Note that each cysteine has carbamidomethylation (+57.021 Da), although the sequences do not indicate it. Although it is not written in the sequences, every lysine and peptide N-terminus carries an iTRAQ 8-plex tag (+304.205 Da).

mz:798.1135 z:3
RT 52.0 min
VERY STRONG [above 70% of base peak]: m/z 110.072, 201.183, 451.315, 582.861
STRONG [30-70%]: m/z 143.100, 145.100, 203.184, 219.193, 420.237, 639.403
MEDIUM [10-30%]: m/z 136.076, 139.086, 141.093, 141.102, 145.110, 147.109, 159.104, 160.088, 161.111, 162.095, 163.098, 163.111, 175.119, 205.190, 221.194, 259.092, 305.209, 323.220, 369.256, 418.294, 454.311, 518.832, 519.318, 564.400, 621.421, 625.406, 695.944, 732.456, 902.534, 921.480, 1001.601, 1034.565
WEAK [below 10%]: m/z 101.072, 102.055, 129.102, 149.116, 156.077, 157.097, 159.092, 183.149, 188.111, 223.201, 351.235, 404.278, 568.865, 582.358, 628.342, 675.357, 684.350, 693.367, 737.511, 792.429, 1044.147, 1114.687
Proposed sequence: DVSSVELLMNNHQGIK (fairly high)
Chemical formula: C89[13C]14H174N28[15N]2O32S | Error: +6.1 ppm | Matched intensity: 29% | Protein's organism: Homo sapiens | Measured neutral mass: 2391.319 Da | Order not shown by the fragments: V2-S4, L8-Q13
Explained peaks: 110.072: immonium H, 451.315: y1, 420.237: b1, 564.400: y2, 921.480: b6, 305.209: whole tag, 621.421: y3, 1034.565: b7, 732.456: y4-NH3, 675.357: b4-H2O, 693.367: b4, 792.429: b5, 101.072: immonium Q, 102.055: immonium E

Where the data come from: The sample was prepared from Homo sapiens. The enzyme used for digestion was trypsin. Tandem mass spectra were obtained on Q Exactive.